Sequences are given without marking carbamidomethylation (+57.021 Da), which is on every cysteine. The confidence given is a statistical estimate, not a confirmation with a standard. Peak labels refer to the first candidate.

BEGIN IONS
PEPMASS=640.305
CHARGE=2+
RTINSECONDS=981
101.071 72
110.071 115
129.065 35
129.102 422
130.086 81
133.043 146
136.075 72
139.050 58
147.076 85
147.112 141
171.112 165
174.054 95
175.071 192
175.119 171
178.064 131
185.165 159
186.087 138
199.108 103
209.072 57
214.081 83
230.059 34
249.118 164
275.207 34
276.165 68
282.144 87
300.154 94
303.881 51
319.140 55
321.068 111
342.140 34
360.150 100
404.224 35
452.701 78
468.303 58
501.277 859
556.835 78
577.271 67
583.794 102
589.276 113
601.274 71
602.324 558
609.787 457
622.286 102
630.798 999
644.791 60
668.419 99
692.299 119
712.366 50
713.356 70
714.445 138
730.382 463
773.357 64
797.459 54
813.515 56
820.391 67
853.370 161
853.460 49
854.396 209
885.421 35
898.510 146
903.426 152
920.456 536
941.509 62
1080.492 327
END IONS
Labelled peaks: 101.071: Imm-Q | 147.076: a2 | 175.071: b2 | 175.119: y1 | 214.081: b3-18 | 276.165: y2 | 342.140: b4-18 | 360.150: b4 | 404.224: y4 | 501.277: y5 | 602.324: y6 | 712.366: y7-18 | 713.356: y7-17 | 730.382: y7 | 903.426: y8-17 | 920.456: y8
First choice: SSGQW(+3.99)QTPGATR
Confidence: 90%
Could also be: -
Calculated mass: 1278.5953 Da | Intensity explained: 36% | Bond coverage: 8 of 11 | Organism: Homo sapiens | Stretches of unproven order: G3-Q4, G9-A10

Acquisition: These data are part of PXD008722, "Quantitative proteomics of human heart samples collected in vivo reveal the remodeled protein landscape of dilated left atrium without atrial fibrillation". The sample derives from Homo sapiens. The sample: material: right atrium biopsy; clinical group: mitral valve regurgitation; fraction: 3. Proteins were subjected to digestion with trypsin. The measurements used Q Exactive as the mass spectrometer and HCD for fragmentation.